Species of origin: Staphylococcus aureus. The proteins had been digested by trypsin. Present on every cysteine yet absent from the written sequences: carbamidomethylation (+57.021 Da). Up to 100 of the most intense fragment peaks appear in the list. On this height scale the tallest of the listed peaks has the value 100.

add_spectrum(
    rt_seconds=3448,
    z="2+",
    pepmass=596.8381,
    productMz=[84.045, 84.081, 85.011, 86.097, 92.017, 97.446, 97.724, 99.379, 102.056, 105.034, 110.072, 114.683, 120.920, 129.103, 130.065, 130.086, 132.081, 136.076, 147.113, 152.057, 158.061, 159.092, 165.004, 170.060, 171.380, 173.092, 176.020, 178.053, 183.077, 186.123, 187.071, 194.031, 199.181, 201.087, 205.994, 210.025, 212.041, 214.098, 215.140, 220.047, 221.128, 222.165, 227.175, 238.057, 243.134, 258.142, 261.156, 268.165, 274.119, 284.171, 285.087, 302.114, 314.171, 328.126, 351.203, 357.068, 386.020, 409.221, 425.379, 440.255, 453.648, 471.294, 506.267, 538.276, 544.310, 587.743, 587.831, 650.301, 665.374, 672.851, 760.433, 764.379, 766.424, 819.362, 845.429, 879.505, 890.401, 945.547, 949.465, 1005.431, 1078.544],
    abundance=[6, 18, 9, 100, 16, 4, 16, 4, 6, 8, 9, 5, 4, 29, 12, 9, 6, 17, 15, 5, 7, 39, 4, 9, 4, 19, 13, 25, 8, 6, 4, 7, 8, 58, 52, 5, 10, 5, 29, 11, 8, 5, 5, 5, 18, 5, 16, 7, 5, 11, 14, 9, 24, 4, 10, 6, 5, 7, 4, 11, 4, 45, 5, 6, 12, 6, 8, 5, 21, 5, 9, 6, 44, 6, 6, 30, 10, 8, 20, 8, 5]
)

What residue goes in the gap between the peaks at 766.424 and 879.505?
It works out to 113.081, which fits leucine or isoleucine (L/I) (residue mass 113.084).

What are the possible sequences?
EAIITGHPINK
Match probability: 99%

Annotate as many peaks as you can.
ion	m/z
imm. L/I	86.097
b2	201.087
y4	471.294
y7	766.424
y8	879.505
y1-H2O	129.103
b3	314.171
y6	665.374
a2	173.092
imm. K-NH3	84.081
y2	261.156
y1	147.113
y8²⁺	440.255
y1-NH3	130.086
imm. H	110.072
b2-H2O	183.077
p-H2O²⁺	587.831
ITGH internal	409.221
imm. E-H2O	84.045
a1	102.056